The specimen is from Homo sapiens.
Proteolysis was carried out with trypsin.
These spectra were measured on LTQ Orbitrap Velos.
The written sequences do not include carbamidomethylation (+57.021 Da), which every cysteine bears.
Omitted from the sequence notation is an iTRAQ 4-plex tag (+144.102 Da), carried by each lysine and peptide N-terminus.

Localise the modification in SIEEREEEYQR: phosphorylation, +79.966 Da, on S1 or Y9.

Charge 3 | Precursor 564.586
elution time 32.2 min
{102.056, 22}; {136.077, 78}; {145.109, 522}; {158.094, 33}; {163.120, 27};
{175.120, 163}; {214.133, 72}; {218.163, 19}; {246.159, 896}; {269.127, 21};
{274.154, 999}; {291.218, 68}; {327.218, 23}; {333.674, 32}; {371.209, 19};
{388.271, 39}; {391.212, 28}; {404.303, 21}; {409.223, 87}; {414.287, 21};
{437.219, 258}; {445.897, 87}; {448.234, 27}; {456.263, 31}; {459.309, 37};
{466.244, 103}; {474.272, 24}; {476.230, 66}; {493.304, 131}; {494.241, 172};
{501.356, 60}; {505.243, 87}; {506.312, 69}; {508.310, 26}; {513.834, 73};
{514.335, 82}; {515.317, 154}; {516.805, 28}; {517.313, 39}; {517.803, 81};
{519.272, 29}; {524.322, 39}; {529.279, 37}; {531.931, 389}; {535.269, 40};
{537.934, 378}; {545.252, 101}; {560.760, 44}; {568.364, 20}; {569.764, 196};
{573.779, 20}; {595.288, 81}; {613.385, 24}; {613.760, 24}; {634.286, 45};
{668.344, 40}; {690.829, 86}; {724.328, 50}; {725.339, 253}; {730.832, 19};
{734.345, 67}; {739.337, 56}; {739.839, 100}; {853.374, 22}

S1 fits y(3) at 466.244, y(7)²⁺ at 505.243 and y(8)²⁺ at 569.764; the alternative, Y9, fails to. The location is S1: S(+79.97)IEEREEEYQR.

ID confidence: 99%
Peak identities: 175.120: y(1), 466.244: y(3), 595.288: y(4), 724.328: y(5), 853.374: y(6), 505.243: y(7)²⁺, 569.764: y(8)²⁺, 634.286: y(9)²⁺, 690.829: y(10)²⁺, 613.760: b(8)²⁺, 158.094: y(1)-NH3, 448.234: y(3)-H2O, 560.760: y(8)-H2O²⁺, 327.218: b(2)-H3PO4, 456.263: b(3)-H3PO4, 371.209: b(5)-H3PO4²⁺, 531.931: p-H3PO4³⁺, 102.056: Imm-E, 136.077: Imm-Y, 145.109: cleaved tag